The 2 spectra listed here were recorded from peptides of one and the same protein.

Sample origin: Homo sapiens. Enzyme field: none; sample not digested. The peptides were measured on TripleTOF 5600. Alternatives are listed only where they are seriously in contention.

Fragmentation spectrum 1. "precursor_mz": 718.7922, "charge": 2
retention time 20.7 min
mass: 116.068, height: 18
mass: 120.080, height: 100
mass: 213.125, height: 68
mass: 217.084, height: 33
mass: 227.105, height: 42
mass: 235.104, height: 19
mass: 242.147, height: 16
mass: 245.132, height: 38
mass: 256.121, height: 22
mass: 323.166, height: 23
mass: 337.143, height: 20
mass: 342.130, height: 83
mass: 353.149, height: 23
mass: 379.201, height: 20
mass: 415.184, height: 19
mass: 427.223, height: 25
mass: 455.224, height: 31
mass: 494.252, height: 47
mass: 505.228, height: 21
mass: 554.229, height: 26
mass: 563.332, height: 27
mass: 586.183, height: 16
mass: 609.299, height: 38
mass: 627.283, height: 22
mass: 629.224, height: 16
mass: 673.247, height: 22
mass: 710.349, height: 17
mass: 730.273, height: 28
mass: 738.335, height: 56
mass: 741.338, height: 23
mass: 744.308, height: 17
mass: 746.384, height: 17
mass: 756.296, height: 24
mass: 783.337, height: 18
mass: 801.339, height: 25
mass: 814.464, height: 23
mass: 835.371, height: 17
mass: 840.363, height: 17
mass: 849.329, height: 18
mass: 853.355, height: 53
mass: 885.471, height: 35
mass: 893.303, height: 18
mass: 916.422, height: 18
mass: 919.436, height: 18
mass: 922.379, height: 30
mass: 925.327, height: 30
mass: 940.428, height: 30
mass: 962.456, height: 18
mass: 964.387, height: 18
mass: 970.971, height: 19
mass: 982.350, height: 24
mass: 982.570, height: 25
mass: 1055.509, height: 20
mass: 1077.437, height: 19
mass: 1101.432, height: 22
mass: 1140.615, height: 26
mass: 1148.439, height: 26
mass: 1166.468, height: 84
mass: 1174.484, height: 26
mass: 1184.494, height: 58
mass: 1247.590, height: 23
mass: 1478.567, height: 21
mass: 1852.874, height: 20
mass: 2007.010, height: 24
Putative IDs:
#1 DEPLGPEDEDSFS (secure)
Peak identities:
| m/z | ion |
|---|---|
| 120.08 | imm(F) |
| 217.08 | a2 |
| 235.10 | y2-H2O |
| 342.13 | b3 |
| 427.22 | a4 |
| 455.22 | b4 |
| 609.30 | b6 |
| 738.34 | b7 |
| 835.37 | b8-H2O |
| 853.36 | b8 |
| 925.33 | y8 |
| 964.39 | b9-H2O |
| 982.35 | y9 |
| 1077.44 | y10-H2O |
| 1166.47 | b11-H2O |
| 1174.48 | y11-H2O |
| 1184.49 | b11 |

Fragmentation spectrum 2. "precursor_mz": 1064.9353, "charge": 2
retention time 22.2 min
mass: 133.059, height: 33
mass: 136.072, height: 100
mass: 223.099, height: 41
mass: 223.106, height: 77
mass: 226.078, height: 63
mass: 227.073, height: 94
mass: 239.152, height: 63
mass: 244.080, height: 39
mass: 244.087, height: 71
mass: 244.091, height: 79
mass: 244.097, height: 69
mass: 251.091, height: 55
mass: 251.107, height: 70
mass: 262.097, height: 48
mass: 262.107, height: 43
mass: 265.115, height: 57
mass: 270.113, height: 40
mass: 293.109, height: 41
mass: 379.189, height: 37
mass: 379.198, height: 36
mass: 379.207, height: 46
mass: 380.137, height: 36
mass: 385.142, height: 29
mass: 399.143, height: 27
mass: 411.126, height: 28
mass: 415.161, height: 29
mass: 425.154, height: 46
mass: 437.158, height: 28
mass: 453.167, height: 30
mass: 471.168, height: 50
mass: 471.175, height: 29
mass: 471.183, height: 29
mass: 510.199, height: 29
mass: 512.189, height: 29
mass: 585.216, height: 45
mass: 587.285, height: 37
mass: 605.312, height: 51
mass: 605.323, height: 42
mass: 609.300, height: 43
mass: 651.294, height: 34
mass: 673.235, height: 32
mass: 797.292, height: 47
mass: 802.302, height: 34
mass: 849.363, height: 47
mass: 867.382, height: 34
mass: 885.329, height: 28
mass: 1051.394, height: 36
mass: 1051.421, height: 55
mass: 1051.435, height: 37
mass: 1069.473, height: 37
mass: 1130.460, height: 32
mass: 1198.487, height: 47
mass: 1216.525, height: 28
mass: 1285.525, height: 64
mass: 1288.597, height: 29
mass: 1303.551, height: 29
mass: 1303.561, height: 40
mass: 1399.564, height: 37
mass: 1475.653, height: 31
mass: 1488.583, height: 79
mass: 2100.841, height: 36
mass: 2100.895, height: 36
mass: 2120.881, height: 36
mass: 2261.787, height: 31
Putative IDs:
#1 EPLGPEDEDSFSNAESYEN (secure)
Peak identities:
| m/z | ion |
|---|---|
| 133.06 | y1 |
| 244.09 | y2-H2O |
| 262.11 | y2 |
| 379.20 | b4-H2O |
| 425.15 | y3 |
| 471.18 | PEDE internal |
| 512.19 | y4 |
| 605.31 | b6-H2O |
| 609.30 | PLGPED internal |
| 673.24 | PEDEDS internal |
| 849.36 | b8-H2O |
| 867.38 | b8 |
| 1051.42 | b10-H2O |
| 1069.47 | b10 |
| 1130.46 | y10-NH3 |
| 1198.49 | b11-H2O |
| 1216.53 | b11 |
| 1285.53 | b12-H2O |
| 1303.55 | b12 |
| 1399.56 | b13-H2O |
| 1488.58 | b14 |

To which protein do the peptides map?
B-lymphocyte antigen CD19 (CD19, P15391).

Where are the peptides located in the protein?
DEPLGPEDEDSFS (444-456), EPLGPEDEDSFSNAESYEN (445-463).

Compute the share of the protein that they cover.
They cover 20 of 556 residues (4%).